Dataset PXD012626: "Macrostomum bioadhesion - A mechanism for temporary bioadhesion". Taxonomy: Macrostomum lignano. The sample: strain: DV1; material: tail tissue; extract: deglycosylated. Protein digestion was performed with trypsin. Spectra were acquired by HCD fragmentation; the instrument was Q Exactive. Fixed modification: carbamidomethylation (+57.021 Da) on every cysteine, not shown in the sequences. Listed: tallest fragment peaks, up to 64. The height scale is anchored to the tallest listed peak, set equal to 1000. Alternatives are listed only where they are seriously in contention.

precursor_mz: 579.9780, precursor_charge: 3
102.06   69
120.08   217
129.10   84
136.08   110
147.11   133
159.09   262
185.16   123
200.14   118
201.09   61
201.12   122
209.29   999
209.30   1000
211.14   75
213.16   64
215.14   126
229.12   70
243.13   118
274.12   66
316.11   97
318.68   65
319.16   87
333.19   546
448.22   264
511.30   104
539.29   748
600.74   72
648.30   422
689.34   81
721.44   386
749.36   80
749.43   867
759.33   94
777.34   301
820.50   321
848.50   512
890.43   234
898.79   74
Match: RPEGVPLVIEAEDWK
Confidence: confident, 99%
Chemical formula: C79H124N20O24; Precursor mass error: +1.4 ppm; Matched intensity: 66%; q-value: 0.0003
Fragment annotation:
E immonium 102.06
y1-18 129.10
y1 147.11
W immonium 159.09
LV-28 internal 185.16
EA internal 201.09
PL internal 211.14
LV internal 213.16
IE-28 internal 215.14
IE internal 243.13
AED internal 316.11
b6^2+ 318.68
y2 333.19
y3 448.22
a5 511.30
b5 539.29
y5 648.30
a7 721.44
b7 749.43
y6-18 759.33
y6 777.34
a8 820.50
b8 848.50
y7 890.43